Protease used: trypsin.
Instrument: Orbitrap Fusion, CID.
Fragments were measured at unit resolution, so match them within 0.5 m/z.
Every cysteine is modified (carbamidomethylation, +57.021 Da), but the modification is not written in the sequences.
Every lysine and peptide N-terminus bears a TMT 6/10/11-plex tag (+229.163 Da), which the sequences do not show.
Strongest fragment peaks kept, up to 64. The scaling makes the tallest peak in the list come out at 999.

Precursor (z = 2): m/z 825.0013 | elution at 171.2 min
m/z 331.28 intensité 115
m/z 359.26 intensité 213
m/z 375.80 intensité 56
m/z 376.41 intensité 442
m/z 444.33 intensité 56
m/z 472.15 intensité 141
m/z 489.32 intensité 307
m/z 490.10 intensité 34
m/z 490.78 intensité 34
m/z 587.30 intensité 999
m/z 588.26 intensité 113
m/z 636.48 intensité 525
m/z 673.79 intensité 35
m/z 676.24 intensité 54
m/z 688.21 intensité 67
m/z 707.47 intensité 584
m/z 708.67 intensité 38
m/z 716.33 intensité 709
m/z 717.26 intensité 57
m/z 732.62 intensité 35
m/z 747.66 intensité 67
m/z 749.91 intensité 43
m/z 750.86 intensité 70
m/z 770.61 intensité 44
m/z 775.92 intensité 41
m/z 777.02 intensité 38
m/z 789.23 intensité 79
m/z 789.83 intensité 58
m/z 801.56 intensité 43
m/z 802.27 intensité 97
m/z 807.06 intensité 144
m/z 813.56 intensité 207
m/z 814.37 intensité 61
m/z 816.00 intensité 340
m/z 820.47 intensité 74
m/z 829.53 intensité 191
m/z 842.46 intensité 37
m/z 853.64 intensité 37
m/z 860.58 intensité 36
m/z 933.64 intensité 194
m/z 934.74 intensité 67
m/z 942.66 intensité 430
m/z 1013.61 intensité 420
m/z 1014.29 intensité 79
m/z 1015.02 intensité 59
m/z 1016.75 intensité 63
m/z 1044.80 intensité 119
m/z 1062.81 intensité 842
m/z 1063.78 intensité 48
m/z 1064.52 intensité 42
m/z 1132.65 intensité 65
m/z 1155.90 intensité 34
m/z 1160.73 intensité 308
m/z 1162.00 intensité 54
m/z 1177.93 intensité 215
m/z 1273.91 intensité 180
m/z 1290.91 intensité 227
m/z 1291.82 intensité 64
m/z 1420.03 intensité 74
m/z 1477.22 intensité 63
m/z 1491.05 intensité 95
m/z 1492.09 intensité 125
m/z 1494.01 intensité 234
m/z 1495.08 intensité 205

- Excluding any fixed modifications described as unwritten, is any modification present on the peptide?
  Modifications to report: none.

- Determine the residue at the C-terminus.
  Lysine, symbol K.

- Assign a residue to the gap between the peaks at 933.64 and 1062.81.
  The interval measures 129.17 and matches glutamate (E), residue mass 129.04.

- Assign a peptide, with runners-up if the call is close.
  ELDEILAFLK
Estimated probability: 0.99

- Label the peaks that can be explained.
  b3 at 587.30, y7 at 1062.81, b4 at 716.33, y4 at 707.47, y3 at 636.48, y1 at 376.41, b6 at 942.66, b7 at 1013.61, p-H2O 2+ at 816.00, b8 at 1160.73, y2 at 489.32, y9 at 1290.91, y8 at 1177.93, b1 at 359.26, y6 at 933.64, b5 at 829.53, b9 or y9-NH3 at 1273.91, b2 at 472.15, y7-H2O at 1044.80, a1 at 331.28, b3 13C at 588.26, y5 at 820.47, y6 13C at 934.74, a8 at 1132.65, y9 13C at 1291.82, b4 13C at 717.26, a2 at 444.33, y7 13C at 1063.78, a5 at 801.56, y4 13C at 708.67

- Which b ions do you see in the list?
  b1, b2, b3, b4, b5, b6, b7 and b8.

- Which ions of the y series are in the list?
  y1, y2, y3, y4, y5, y6, y7, y8 and y9.